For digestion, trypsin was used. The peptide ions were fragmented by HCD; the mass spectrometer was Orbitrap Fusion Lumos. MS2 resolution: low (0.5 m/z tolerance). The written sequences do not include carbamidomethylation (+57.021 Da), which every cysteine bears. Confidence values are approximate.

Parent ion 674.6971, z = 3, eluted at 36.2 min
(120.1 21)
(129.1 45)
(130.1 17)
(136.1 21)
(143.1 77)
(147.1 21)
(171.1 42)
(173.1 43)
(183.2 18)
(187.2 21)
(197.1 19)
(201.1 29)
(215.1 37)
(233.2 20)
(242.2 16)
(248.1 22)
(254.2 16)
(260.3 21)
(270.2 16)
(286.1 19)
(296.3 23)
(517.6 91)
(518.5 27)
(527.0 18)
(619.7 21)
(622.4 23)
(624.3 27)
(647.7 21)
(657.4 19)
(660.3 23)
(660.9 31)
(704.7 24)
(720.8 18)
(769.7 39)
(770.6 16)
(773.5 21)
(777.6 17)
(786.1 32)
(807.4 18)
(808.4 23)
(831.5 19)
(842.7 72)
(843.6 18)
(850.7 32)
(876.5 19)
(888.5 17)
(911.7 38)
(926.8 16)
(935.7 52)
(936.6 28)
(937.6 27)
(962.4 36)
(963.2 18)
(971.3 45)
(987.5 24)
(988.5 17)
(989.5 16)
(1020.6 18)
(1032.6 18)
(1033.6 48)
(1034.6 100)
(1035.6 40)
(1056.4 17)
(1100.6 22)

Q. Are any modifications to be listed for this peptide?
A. Modifications to report: none.

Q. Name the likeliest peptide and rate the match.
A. VTAVNPHGQVSCSAQLIIK - very high

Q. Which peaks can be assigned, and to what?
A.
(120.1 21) [n/a]
(129.1 45) [y1-H2O]
(130.1 17) [n/a]
(136.1 21) [n/a]
(143.1 77) [n/a]
(147.1 21) [y1]
(171.1 42) [n/a]
(173.1 43) [a2]
(183.2 18) [b2-H2O]
(187.2 21) [y3^2]
(197.1 19) [n/a]
(201.1 29) [b2]
(215.1 37) [n/a]
(233.2 20) [n/a]
(242.2 16) [y2-H2O]
(248.1 22) [n/a]
(254.2 16) [b3-H2O]
(260.3 21) [y2]
(270.2 16) [n/a]
(286.1 19) [n/a]
(296.3 23) [n/a]
(517.6 91) [n/a]
(518.5 27) [n/a]
(527.0 18) [n/a]
(619.7 21) [n/a]
(622.4 23) [n/a]
(624.3 27) [y11^2]
(647.7 21) [n/a]
(657.4 19) [n/a]
(660.3 23) [b13-H2O^2]
(660.9 31) [n/a]
(704.7 24) [n/a]
(720.8 18) [y13^2]
(769.7 39) [y14^2]
(770.6 16) [n/a]
(773.5 21) [n/a]
(777.6 17) [n/a]
(786.1 32) [n/a]
(807.4 18) [n/a]
(808.4 23) [n/a]
(831.5 19) [n/a]
(842.7 72) [n/a]
(843.6 18) [n/a]
(850.7 32) [n/a]
(876.5 19) [n/a]
(888.5 17) [n/a]
(911.7 38) [y17^2]
(926.8 16) [n/a]
(935.7 52) [n/a]
(936.6 28) [n/a]
(937.6 27) [n/a]
(962.4 36) [y18^2]
(963.2 18) [n/a]
(971.3 45) [n/a]
(987.5 24) [n/a]
(988.5 17) [n/a]
(989.5 16) [n/a]
(1020.6 18) [n/a]
(1032.6 18) [n/a]
(1033.6 48) [n/a]
(1034.6 100) [n/a]
(1035.6 40) [n/a]
(1056.4 17) [n/a]
(1100.6 22) [n/a]

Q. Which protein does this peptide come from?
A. non-specific serine/threonine protein kinase (A0A913YCT5), residues 16956 to 16974.